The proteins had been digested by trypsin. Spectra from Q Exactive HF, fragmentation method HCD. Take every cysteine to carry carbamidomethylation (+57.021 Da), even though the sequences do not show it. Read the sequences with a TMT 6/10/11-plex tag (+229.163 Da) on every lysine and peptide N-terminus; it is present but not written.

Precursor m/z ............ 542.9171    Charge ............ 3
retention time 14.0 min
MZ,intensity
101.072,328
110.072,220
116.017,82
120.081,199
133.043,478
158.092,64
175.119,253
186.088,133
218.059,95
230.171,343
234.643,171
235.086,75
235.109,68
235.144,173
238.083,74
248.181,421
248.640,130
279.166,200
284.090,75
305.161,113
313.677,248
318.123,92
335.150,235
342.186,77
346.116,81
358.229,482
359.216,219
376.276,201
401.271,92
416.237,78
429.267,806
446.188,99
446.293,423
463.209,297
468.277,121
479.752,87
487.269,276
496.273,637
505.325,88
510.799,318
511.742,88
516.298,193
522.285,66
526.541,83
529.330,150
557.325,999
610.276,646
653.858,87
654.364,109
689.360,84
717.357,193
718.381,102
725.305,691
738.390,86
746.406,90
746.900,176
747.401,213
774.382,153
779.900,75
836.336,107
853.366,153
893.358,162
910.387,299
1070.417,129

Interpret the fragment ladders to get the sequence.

Precursor m/z 542.9171 at 3+ works out to 1625.729 Da neutral mass.

y series, C-terminal residue first, counted from water plus a proton (19.018):
y1 175.119: +156.101 = R
y2 335.150: +160.031 = C(+57.02)
y3 463.209: +128.059 = Q
y4 610.276: +147.067 = F
y5 725.305: +115.029 = D
y6 853.366: +128.061 = Q
y7 910.387: +57.021 = G
y8 1070.417: +160.030 = C(+57.02)
Step from the last y ion to MH+: 556.32 = unidentified residues

b fragments, read from the N-terminus, starting with one proton (1.007):
b1 358.229: +357.222 = Q with the terminal +229.16
b2 429.267: +71.038 = A
b3 557.325: +128.058 = Q
b4 717.357: +160.032 = C(+57.02)
b5 774.382: +57.025 = G

Matched to QAQCGQDFQCR, 1625.724 Da calc.

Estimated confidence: near certain
Identified fragments:
immonium Q 101.072
immonium F 120.081
immonium C(cam) 133.043
y1-NH3 158.092
y1 175.119
int. GQ 186.088
int. CG 218.059
whole tag 230.171
y2-NH3 318.123
y2 335.150
int. QCG 346.116
b1 358.229
a2 401.271
b2 429.267
y3 463.209
a3 529.330
b3 557.325
y4 610.276
a4 689.360
b4 717.357
y5 725.305
b5 774.382
y6-NH3 836.336
y6 853.366
y7-NH3 893.358
y7 910.387
y8 1070.417